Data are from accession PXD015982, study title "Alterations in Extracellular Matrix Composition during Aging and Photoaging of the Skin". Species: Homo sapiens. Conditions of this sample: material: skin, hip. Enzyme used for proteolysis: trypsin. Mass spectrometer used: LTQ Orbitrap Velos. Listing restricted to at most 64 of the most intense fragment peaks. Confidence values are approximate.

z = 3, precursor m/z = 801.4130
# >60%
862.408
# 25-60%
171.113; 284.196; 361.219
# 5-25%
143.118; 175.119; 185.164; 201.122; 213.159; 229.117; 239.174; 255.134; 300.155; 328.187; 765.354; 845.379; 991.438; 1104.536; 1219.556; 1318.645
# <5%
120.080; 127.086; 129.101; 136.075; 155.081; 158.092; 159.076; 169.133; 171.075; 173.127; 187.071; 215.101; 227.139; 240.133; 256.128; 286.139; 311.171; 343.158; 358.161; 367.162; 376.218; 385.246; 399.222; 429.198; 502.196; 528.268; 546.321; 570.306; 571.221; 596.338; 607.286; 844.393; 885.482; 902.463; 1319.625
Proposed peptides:
#1 (cam)-IDIYHYELDIKPEKC(cam)PRR, probability 0.40
Neutral mass: 2401.217 Da
Labelled peaks:
- 862.408: b6
- 171.113: b1
- 1219.556: b9
- 1104.536: b8
- 143.118: a1
- 991.438: b7
- 175.119: y1
- 201.122: internal DI-CO
- 229.117: internal DI
- 399.222: b3
- 136.075: imm(Y)
- 358.161: internal ELD
- 844.393: b6-H2O
- 286.139: b2
- 158.092: y1-NH3